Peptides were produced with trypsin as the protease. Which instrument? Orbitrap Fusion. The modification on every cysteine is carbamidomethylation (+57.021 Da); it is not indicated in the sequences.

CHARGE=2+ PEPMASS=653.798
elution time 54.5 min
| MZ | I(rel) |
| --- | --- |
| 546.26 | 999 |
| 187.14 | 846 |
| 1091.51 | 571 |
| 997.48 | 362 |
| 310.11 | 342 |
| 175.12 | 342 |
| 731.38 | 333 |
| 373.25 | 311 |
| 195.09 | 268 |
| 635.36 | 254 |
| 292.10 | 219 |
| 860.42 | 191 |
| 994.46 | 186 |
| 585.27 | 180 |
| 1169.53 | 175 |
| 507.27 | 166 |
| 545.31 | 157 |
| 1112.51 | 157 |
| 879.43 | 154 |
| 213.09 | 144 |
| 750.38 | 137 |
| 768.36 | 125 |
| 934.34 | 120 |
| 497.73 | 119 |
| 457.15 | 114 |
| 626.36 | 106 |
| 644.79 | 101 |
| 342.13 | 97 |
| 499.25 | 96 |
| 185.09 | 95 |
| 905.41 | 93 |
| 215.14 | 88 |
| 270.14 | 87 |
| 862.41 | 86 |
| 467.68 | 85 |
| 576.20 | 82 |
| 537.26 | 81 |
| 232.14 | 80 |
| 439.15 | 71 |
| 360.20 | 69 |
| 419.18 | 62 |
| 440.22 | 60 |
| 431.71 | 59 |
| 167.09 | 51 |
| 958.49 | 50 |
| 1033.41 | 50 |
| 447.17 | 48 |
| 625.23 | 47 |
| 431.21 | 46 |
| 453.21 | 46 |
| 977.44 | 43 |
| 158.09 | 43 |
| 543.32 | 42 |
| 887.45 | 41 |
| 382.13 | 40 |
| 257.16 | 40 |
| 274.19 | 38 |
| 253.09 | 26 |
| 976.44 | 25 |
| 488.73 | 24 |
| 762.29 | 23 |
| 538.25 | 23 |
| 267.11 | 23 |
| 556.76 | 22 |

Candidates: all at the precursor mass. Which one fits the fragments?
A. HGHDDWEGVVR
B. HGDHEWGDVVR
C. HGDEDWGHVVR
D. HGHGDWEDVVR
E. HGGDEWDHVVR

B
The number of matched b and y ions is 13 for A, 19 for B, 15 for C, 11 for D and 11 for E.

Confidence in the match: very strong, 99%
Fragment ions: y1-NH3 158.09, a2 167.09, y1 175.12, b2 195.09, DH internal 253.09, y2-NH3 257.16, HE internal 267.11, y2 274.19, b3-H2O 292.10, b3 310.11, y3 373.25, DHE internal 382.13, a4 419.18, GDHE internal 439.15, b4 447.17, b8++ 467.68, y8++ 499.25, y5 545.31, y9++ 556.76, y10++ 585.27, precursor-H2O++ 644.79, y6 731.38, b6 762.29, y7 860.42, b8 934.34, y8 997.48, b9 1033.41, y9 1112.51, y10 1169.53
Probable second peptide in the scan: TIPDEDKFQGR/2 at m/z 653.32, with b2 215.14, y2 232.14, y3 360.20, y4 507.27, y5 635.36, y6 750.38, y7 879.43, y8 994.46, y9 1091.51